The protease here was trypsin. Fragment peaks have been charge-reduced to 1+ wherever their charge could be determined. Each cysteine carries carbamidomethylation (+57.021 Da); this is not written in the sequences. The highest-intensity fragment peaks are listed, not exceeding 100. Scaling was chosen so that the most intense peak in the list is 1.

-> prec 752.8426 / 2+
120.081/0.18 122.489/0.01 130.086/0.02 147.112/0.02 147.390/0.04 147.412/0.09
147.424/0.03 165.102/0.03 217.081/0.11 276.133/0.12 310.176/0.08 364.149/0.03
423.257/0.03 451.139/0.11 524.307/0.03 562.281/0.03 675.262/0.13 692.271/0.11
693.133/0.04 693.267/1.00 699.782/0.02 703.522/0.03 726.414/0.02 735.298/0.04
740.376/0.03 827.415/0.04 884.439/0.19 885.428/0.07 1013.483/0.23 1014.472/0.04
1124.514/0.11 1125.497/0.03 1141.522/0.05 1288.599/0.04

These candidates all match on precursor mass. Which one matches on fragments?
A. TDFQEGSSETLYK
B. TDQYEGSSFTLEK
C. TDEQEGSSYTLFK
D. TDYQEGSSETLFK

Choice A, TDFQEGSSETLYK. b and y ion matches: 12 for A, 3 for B, 3 for C and 3 for D.

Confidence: 99%
Fragment annotation:
147.112 y1
310.176 y2
423.257 y3
524.307 y4
740.376 y6
827.415 y7
884.439 y8
1013.483 y9
1141.522 y10
1288.599 y11
217.081 b2
364.149 b3
130.086 y1-17
1124.514 y10-17
120.081 imm F